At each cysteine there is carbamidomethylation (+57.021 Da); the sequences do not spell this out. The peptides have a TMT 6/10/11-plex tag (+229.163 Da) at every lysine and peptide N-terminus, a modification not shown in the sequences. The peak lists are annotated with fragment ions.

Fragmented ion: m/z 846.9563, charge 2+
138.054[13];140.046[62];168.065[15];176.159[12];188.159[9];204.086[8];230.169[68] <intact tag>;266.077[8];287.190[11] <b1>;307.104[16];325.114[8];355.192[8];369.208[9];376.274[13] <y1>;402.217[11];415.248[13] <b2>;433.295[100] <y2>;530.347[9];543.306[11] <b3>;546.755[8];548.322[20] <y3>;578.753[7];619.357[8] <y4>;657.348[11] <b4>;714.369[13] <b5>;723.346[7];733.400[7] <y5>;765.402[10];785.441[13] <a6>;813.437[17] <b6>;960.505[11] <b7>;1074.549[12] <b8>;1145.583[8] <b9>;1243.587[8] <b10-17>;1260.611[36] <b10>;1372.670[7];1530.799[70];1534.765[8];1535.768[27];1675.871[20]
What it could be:
1. GQQNGVFNAN(deam)GK (0.99)
Modified residues: deamidation on N10 | Theoretical neutral mass: 1691.8997 Da | Bonds covered: 11 of 11 | From protein: Fascin (NEMVEDRAFT_v1g182068, A7RUD3) | Measured neutral mass: 1691.898 Da | Residues the ladder does not order: none

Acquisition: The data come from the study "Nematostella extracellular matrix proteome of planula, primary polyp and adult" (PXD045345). Sample species: Nematostella vectensis. Sample conditions: material: decellularized mesoglea (extracellular matrix). Digest: trypsin. The mass spectrometer used for acquisition was Q Exactive.